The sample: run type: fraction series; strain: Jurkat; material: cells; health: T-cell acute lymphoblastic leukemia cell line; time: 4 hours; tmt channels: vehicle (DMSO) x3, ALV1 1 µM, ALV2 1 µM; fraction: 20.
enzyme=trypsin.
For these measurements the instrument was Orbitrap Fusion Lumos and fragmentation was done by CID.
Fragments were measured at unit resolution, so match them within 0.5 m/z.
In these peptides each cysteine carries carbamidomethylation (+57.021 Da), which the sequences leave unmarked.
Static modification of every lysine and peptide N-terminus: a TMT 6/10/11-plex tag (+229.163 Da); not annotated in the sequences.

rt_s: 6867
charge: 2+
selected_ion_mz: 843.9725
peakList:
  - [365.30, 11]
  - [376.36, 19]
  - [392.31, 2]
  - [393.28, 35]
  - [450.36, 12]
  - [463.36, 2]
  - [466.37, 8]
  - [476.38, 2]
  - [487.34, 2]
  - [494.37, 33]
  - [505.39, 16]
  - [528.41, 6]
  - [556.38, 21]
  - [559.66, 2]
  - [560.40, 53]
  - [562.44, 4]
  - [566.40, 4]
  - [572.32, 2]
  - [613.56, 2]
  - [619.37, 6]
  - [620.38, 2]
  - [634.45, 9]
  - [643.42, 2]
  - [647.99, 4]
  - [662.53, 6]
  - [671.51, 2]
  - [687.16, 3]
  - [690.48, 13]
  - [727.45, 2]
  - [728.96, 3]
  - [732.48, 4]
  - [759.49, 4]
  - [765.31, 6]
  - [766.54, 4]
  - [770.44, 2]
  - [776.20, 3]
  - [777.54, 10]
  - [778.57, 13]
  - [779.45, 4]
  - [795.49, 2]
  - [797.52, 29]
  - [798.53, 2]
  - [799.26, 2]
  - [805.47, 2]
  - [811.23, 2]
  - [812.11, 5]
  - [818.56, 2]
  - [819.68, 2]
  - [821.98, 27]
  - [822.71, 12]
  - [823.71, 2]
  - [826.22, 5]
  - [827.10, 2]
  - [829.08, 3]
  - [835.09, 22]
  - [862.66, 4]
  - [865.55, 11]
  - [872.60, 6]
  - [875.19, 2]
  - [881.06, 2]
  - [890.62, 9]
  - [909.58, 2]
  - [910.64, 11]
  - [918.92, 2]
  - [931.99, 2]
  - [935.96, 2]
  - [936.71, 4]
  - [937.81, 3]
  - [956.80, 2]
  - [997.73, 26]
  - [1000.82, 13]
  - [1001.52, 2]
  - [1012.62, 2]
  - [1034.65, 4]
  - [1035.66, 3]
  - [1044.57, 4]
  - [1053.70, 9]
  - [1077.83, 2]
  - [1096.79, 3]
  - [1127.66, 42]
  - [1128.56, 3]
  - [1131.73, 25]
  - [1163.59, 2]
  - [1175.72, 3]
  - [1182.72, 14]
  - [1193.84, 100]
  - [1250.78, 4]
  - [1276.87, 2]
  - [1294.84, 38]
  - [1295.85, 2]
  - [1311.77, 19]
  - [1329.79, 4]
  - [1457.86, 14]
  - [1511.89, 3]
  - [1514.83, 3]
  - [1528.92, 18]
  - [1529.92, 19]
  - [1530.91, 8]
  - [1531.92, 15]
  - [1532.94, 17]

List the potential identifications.
1. YTPVSIYEEK 0.99

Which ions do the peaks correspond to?
ion	m/z
y1 +K	376.36
y2 +E	505.39
y3 +E	634.45
y4 +Y	797.52
y5 +I	910.64
y6 +S	997.73
y7 +V	1096.79
y8 +P	1193.84
y9 +T	1294.84
y9^2+	647.99
b1 +Y	393.28
b2 +T	494.37
b4 +PV	690.48
b5 +S	777.54
b6 +I	890.62
b7 +Y	1053.70
b8 +E	1182.72
b9 +E	1311.77
y2-H2O	487.34
y8-H2O	1175.72
b2-H2O	476.38
b5-H2O	759.49
b6-H2O	872.60
a1	365.30
a2	466.37
a4	662.53
a6	862.66
precursor-H2O^2+	835.09
y4 isotope	798.53
y9 isotope	1295.85